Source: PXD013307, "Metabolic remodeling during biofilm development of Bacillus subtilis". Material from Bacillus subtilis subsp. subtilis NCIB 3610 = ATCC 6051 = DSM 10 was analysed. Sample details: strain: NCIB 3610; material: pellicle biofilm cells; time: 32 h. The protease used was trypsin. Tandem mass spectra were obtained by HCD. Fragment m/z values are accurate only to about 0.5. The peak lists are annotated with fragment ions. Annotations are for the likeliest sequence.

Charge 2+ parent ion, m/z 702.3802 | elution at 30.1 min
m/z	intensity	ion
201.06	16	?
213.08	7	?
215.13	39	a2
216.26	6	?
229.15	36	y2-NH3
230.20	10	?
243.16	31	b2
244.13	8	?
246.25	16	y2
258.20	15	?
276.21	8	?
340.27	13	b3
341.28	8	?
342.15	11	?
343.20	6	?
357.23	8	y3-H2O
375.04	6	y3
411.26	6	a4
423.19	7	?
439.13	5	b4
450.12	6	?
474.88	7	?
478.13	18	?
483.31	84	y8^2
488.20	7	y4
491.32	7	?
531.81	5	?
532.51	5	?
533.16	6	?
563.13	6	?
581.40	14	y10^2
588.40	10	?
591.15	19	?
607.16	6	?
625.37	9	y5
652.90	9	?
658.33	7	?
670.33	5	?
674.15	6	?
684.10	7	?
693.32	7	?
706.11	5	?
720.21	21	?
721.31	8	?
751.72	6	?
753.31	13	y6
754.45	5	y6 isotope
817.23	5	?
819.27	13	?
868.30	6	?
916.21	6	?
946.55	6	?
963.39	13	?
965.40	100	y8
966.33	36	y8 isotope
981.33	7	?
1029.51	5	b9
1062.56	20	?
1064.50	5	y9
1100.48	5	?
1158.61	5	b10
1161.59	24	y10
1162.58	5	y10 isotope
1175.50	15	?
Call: LEPVPDQHIEVK
Reliability: 99%
Modified residues: none | Precursor error: +0.2 ppm | Share of listed intensity explained: 56% | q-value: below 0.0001 | Protein: Probable ABC transporter permease protein YurM (yurM, O32154)